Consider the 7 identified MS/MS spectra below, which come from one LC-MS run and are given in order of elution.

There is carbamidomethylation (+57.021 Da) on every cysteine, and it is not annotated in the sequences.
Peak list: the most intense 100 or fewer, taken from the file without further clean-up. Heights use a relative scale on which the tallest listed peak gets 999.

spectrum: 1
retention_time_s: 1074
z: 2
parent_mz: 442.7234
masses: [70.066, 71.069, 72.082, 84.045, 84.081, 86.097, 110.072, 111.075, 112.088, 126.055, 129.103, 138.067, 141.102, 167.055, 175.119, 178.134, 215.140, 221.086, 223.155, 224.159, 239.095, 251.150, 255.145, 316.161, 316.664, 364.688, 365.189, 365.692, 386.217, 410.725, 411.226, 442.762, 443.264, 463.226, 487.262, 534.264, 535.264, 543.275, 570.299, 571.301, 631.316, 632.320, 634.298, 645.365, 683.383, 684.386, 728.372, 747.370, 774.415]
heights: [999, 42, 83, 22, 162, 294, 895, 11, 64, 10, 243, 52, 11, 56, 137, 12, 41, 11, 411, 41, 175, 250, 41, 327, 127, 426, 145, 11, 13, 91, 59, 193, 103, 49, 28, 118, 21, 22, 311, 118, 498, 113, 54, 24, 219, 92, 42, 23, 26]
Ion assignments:
m/z 175.119: y1 +R
m/z 386.217: y4 +GGP
m/z 487.262: y5 +T
m/z 634.298: y6 +M[Oxidation]
m/z 251.150: b2 +HL
m/z 255.145: y2-NH3
m/z 570.299: y6-CH4SO
m/z 683.383: y7-CH4SO
m/z 223.155: a2
m/z 410.725: parent-CH4SO^2
m/z 70.066: immonium P
m/z 86.097: immonium L/I
m/z 110.072: immonium H
m/z 112.088: immonium R-NH3
m/z 71.069: immonium P isotope
m/z 111.075: immonium H isotope
m/z 224.159: a2 isotope
m/z 411.226: parent-CH4SO^2 isotope
m/z 571.301: y6-CH4SO isotope
m/z 684.386: y7-CH4SO isotope
Suggested sequence: HLM[Oxidation]TGGPR (0.99)

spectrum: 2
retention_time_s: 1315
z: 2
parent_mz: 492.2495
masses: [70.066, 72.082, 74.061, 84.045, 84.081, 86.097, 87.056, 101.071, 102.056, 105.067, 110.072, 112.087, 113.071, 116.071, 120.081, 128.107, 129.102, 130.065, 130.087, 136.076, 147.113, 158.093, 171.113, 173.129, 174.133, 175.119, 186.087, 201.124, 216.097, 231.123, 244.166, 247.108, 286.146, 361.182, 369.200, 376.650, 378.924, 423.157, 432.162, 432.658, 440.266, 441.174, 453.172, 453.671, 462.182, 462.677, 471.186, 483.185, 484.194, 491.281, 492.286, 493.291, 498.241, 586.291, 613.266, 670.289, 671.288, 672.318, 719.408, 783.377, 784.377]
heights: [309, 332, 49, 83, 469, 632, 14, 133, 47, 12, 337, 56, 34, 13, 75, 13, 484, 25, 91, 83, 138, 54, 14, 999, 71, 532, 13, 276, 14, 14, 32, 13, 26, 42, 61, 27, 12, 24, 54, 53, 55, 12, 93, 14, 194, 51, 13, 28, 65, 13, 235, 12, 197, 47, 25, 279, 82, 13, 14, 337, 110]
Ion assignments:
m/z 175.119: y1 +R
m/z 369.200: y3 +GH
m/z 498.241: y4 +E
m/z 613.266: y5 +D
m/z 670.289: y6 +G
m/z 783.377: y7 +I
m/z 201.124: b2 +TV
m/z 672.318: b7
m/z 158.093: y1-NH3
m/z 74.061: a1
m/z 173.129: a2
m/z 171.113: internal IG
m/z 72.082: immonium V
m/z 84.045: immonium E-H2O
m/z 86.097: immonium L/I
m/z 102.056: immonium E
m/z 110.072: immonium H
m/z 112.087: immonium R-NH3
m/z 174.133: a2 isotope
m/z 671.288: y6 isotope
m/z 784.377: y7 isotope
Suggested sequence: TVIGDEGHR (0.99)

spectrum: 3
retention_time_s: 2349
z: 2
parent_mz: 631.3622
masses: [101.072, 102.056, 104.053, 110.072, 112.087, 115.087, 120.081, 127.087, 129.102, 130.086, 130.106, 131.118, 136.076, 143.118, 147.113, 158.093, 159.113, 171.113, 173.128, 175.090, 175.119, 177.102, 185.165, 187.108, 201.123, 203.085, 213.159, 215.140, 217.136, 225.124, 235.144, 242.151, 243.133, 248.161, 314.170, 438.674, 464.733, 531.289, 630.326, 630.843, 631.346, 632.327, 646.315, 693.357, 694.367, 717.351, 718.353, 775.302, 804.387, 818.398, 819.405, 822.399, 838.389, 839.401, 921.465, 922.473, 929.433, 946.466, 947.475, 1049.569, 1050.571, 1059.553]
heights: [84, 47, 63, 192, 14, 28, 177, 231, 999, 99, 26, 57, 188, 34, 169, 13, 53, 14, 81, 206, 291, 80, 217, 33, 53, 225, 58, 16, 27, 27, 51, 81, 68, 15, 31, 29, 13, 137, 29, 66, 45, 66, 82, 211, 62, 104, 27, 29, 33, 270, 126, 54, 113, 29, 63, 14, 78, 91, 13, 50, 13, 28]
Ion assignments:
m/z 147.113: y1 +K
m/z 248.161: y2 +T
m/z 693.357: y6
m/z 822.399: y7 +E
m/z 921.465: y8 +V
m/z 1049.569: y9 +K
m/z 213.159: b2 +VI
m/z 129.102: y1-H2O
m/z 130.086: y1-NH3
m/z 804.387: y7-H2O
m/z 185.165: a2
m/z 102.056: immonium E
m/z 120.081: immonium F
m/z 130.106: y1-H2O isotope
m/z 694.367: y6 isotope
m/z 922.473: y8 isotope
m/z 1050.571: y9 isotope
Suggested sequence: VIKVEPFNSTK (0.99)
Probably co-isolated: AMLQTADEQVR, 2+, precursor 631.32. Ions: y1 175.119, b2 203.085, y4 531.289, y5 646.315, y6 717.351, y7 818.398, y8 946.466

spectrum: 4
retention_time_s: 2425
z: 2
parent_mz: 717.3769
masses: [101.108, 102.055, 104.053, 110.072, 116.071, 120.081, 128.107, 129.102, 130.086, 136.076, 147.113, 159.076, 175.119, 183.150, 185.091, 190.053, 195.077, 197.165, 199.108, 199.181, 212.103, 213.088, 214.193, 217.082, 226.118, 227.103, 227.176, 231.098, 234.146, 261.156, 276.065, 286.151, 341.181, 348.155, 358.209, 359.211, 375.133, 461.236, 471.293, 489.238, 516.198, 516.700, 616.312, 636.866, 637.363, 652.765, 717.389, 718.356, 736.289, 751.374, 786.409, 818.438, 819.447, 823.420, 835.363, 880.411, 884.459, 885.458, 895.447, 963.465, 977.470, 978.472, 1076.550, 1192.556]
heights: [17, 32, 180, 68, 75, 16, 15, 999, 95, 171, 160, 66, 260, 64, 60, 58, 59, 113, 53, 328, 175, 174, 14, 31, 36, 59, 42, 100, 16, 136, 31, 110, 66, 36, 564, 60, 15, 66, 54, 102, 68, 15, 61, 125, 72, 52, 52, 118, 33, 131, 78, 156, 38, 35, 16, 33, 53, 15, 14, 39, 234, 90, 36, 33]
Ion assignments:
m/z 147.113: y1 +K
m/z 261.156: y2 +N
m/z 358.209: y3 +P
m/z 471.293: y4 +L
m/z 818.438: y7 +PSY
m/z 1192.556: y10 +VCD
m/z 616.312: b5
m/z 963.465: b8 +PSY
m/z 1076.550: b9 +L
m/z 129.102: y1-H2O
m/z 130.086: y1-NH3
m/z 341.181: y3-NH3
m/z 101.108: a1
m/z 214.193: a2
m/z 348.155: internal PSY
m/z 375.133: internal VCD
m/z 461.236: internal PSYL
m/z 136.076: immonium Y
m/z 359.211: y3 isotope
m/z 819.447: y7 isotope
Suggested sequence: KIVCDPSYLPNK (0.99)
Organism: Arabidopsis thaliana

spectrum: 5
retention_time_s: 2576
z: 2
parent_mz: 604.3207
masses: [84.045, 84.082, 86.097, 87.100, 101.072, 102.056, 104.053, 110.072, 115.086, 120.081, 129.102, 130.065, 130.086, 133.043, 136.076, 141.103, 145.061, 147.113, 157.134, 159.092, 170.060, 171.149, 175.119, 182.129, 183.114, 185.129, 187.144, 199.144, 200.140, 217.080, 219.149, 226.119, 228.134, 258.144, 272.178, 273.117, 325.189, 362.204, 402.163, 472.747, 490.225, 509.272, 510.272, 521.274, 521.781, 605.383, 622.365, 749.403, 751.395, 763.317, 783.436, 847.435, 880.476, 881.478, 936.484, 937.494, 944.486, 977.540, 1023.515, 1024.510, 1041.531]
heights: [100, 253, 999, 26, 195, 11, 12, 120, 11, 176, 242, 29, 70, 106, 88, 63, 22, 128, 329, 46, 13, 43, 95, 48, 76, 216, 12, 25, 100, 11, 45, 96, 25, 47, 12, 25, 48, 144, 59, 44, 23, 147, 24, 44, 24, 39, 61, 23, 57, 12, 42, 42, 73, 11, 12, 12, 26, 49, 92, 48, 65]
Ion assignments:
m/z 147.113: y1 +K
m/z 362.204: y3 +SQ
m/z 509.272: y4 +F
m/z 751.395: y6 +EI
m/z 936.484: y8 +GQ
m/z 1023.515: y9 +S
m/z 185.129: b2 +LA
m/z 129.102: y1-H2O
m/z 130.086: y1-NH3
m/z 258.144: y2-NH3
m/z 157.134: a2
m/z 145.061: internal SG
m/z 402.163: internal SGQE
m/z 84.045: immonium E-H2O
m/z 84.082: immonium K-NH3
m/z 86.097: immonium L/I
m/z 101.072: immonium Q
m/z 102.056: immonium E
m/z 120.081: immonium F
m/z 87.100: immonium L/I isotope
m/z 510.272: y4 isotope
m/z 937.494: y8 isotope
m/z 1024.510: y9 isotope
Suggested sequence: LASGQEIFSQK (0.99)

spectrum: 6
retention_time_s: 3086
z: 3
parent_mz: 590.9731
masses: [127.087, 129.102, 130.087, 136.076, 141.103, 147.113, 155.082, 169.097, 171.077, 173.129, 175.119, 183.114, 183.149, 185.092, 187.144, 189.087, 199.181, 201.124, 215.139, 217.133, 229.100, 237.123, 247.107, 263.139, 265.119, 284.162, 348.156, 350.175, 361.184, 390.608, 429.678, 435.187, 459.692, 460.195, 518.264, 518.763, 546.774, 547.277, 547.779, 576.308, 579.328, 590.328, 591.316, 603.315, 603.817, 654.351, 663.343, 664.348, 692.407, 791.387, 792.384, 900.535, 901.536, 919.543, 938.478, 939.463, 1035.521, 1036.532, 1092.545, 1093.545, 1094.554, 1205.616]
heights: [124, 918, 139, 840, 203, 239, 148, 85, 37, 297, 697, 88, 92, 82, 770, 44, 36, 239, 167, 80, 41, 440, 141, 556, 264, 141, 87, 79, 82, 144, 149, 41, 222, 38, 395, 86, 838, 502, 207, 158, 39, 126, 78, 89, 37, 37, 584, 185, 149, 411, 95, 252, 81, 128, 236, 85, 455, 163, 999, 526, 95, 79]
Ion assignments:
m/z 175.119: y1 +R
m/z 361.184: y3 +GE
m/z 576.308: y5 +SK
m/z 663.343: y6 +S
m/z 791.387: y7 +Q
m/z 938.478: y8 +F
m/z 1035.521: y9 +P
m/z 518.264: y9^2
m/z 1092.545: y10 +G
m/z 546.774: y10^2
m/z 1205.616: y11 +I
m/z 603.315: y11^2
m/z 201.124: b2 +IS
m/z 183.114: b2-H2O
m/z 284.162: b3-H2O
m/z 173.129: a2
m/z 127.087: internal GP-CO
m/z 155.082: internal GP
m/z 171.077: internal ST-H2O
m/z 187.144: internal TI-CO
m/z 189.087: internal ST
m/z 215.139: internal TI
m/z 237.123: internal TY-CO
m/z 247.107: internal TY-H2O
m/z 265.119: internal TY
m/z 136.076: immonium Y
m/z 518.763: y9^2 isotope
m/z 547.277: y10^2 isotope
m/z 547.779: y10^2 2nd isotope
m/z 603.817: y11^2 isotope
m/z 664.348: y6 isotope
m/z 792.384: y7 isotope
m/z 1036.532: y9 isotope
m/z 1093.545: y10 isotope
m/z 1094.554: y10 2nd isotope
Suggested sequence: ISTYTIGPFQSSKGER (0.99)

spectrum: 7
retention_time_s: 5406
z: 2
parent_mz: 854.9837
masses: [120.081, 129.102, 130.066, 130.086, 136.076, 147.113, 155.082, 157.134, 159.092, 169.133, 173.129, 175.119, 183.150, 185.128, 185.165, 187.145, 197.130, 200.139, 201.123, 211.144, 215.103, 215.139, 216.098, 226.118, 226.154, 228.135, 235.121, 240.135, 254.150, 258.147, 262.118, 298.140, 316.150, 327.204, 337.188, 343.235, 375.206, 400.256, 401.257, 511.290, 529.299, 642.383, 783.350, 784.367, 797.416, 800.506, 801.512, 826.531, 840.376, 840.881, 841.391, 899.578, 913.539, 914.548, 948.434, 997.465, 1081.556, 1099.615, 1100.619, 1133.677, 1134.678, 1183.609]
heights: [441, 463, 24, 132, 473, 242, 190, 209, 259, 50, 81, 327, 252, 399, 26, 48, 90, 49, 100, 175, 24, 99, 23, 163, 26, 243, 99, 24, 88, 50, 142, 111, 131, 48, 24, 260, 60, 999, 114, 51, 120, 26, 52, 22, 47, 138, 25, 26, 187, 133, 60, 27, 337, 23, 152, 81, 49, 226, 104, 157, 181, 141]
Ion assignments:
m/z 147.113: y1 +K
m/z 400.256: y4 +PGV
m/z 529.299: y5 +E
m/z 642.383: y6 +L
m/z 913.539: y9 +SAL
m/z 1099.615: y10 +W
m/z 185.128: b2 +IA
m/z 129.102: y1-H2O
m/z 130.086: y1-NH3
m/z 511.290: y5-H2O
m/z 157.134: a2
m/z 216.098: internal ASG
m/z 254.150: internal PGV
m/z 159.092: immonium W
m/z 401.257: y4 isotope
m/z 914.548: y9 isotope
m/z 1100.619: y10 isotope
Suggested sequence: IAASGPLWSALLEPGVK (0.90)
Organism: Arabidopsis thaliana

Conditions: The analysed material came from Arabidopsis thaliana. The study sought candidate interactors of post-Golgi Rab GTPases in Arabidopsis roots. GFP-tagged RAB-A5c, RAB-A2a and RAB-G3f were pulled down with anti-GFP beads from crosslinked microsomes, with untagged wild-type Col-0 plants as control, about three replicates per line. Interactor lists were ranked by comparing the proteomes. Sample details: strain: Col-0; material: roots; treatment: naphthyl acetic acid; dose: 5 µM; time: 3 days after treatment (17 days growth); medium: 0.3x Murashige and Skoog, 1% sucrose, liquid; extract: anti-GFP co-immunoprecipitation of crosslinked microsomes. Digestion protease: trypsin. Instrument: Q Exactive.